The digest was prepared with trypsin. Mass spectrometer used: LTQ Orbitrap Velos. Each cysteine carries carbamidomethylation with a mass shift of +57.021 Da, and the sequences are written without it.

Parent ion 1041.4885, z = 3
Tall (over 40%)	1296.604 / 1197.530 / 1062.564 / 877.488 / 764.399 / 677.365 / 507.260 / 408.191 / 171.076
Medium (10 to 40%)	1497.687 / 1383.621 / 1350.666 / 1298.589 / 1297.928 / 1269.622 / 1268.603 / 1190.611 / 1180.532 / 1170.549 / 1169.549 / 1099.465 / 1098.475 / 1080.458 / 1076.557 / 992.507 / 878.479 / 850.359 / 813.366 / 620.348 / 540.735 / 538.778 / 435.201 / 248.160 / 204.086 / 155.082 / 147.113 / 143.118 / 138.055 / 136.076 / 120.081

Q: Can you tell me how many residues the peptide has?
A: 27 residues in total.

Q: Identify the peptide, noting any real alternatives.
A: DYRTGPCFTVVSNQM(+15.99)CQGQLSGIVCTK, probability 90%

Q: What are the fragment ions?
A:
ion	m/z
y1	147.113
y2	248.160
y3	408.191
y4	507.260
y5	620.348
y6	677.365
y7	764.399
y8	877.488
y10	1062.564
y11	1190.611
y12	1350.666
b3	435.201
b7	850.359
b9	1098.475
b10	1197.530
b11	1296.604
b12	1383.621
b13	1497.687
b14^2+	813.366
b9-H2O	1080.458
b9-H2O^2+	540.735
b10-NH3	1180.532
a11	1268.603
internal GP	155.082
immonium F	120.081
immonium Y	136.076

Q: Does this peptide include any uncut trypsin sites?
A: The number of missed sites is 1: after R3.

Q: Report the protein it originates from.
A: Fibrillin-1 (Fbn1, Q61554), residues 180 to 206.